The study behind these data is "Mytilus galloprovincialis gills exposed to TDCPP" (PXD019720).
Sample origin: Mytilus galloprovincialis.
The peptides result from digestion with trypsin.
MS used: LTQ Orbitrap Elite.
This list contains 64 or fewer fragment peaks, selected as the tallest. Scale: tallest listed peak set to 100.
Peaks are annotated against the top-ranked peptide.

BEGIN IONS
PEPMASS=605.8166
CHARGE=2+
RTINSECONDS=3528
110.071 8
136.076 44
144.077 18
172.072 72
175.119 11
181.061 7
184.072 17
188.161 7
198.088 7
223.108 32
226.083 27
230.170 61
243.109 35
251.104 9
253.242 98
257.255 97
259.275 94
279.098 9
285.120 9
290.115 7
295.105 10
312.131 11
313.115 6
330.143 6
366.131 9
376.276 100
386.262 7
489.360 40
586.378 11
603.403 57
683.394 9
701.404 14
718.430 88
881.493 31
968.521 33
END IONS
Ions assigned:
y1 +K[TMT6plex]	376.28
y2 +I	489.36
y3 +N	603.40
y4 +D	718.43
y5 +Y	881.49
y6 +S	968.52
b2 +NG	172.07
b3 +A	243.11
b4 +S	330.14
y3-NH3	586.38
y4-NH3	701.40
b3-NH3	226.08
b4-H2O	312.13
b4-NH3	313.12
a2	144.08
int SY-CO	223.11
int SY	251.10
int YD	279.10
int SYD	366.13
imm(Y)	136.08
tag ion	230.17
Proposed peptide: NGASYDNIK[TMT6plex]
Probability: 99%
Mods: a TMT 6/10/11-plex tag on K9; Molecular formula: C49[13C]4H84N13[15N]O18; Calculated monoisotopic mass: 1209.6193 Da; Precursor mass error: -0.5 ppm; Share of listed intensity explained: 65%; Bonds covered: 7 of 8; Neutral mass: 1209.619 Da; Residues whose order the peaks leave open: N1-G2